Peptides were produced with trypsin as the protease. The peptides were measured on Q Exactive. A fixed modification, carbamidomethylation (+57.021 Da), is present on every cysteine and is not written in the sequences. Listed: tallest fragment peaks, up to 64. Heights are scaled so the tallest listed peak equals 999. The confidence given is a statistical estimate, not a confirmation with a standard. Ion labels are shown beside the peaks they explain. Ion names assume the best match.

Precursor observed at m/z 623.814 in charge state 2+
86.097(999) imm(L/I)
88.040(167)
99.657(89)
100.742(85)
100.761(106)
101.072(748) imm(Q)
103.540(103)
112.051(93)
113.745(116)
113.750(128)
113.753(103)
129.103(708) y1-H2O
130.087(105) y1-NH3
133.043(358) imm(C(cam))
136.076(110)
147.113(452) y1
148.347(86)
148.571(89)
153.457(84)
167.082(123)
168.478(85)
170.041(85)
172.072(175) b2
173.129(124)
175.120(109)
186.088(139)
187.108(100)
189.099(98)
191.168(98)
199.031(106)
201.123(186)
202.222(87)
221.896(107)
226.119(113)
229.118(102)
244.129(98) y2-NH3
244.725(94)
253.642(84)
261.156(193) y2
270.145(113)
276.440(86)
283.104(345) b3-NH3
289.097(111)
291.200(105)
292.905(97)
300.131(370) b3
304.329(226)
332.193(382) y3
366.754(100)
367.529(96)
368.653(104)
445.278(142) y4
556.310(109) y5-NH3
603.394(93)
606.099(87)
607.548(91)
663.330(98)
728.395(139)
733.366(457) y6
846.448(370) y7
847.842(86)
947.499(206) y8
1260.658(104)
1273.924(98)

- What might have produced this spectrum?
  NGQTLCQLANK
Probability correct: 99%

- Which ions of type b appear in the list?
  b2 and b3.

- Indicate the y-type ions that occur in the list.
  y1, y2, y3, y4, y6, y7 and y8.

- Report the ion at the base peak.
  Peak m/z 86.097 -> imm(L/I): the immonium ion of leucine or isoleucine.

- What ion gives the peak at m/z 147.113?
  The signal at m/z 147.113 corresponds to y1, namely the last residue (K), charge 1+.